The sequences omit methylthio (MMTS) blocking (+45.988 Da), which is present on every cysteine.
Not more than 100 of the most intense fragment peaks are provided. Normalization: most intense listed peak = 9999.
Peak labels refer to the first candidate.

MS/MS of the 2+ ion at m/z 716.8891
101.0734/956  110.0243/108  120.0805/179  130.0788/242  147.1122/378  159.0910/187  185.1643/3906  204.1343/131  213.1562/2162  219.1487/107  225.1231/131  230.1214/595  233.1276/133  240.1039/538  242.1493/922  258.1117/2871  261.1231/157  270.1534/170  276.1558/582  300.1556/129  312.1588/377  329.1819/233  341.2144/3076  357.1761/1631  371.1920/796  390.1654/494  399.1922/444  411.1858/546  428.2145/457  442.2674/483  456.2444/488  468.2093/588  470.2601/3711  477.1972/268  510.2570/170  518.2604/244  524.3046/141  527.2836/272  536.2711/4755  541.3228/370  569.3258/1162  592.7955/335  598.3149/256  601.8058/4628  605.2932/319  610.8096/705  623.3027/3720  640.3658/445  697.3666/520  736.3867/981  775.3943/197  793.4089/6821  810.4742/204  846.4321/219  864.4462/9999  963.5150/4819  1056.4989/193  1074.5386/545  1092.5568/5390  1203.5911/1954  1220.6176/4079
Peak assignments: 147.1122 = y1, 276.1558 = y2, 536.2711 = y4, 623.3027 = y5, 736.3867 = y6, 793.4089 = y7, 864.4462 = y8, 963.5150 = y9, 1092.5568 = y10, 1220.6176 = y11, 610.8096 = y11²⁺, 341.2144 = b3, 470.2601 = b4, 569.3258 = b5, 640.3658 = b6, 810.4742 = b8, 518.2604 = y4-H2O, 605.2932 = y5-H2O, 775.3943 = y7-H2O, 846.4321 = y8-H2O, 1074.5386 = y10-H2O, 1203.5911 = y11-NH3, 601.8058 = y11-H2O²⁺, 185.1643 = a2, 442.2674 = a4, 233.1276 = internal PY-CO, 242.1493 = internal IQ, 261.1231 = internal PY, 300.1556 = internal EVA, 329.1819 = internal AGLS, 357.1761 = internal QEV, 371.1920 = internal IQE, 390.1654 = internal PYE, 428.2145 = internal QEVA, 477.1972 = internal SPYE
Leading candidate: VIQEVAGLSPYEK
Match confidence: very high
PTMs: none
Mass error: +1.9 ppm
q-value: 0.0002
Precursor neutral mass: 1431.764 Da
Residues whose order the peaks leave open: V1-I2, P10-Y11

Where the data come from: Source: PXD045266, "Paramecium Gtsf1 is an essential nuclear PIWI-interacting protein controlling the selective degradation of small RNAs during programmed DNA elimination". In terms of species, the sample is from Paramecium triaurelia. Sample details: strain: 51; material: whole cells; time: about 1.5 h before onset of autogamy; extract: anti-FLAG immunoprecipitation. The peptides result from digestion with trypsin. The data come from LTQ Orbitrap Elite.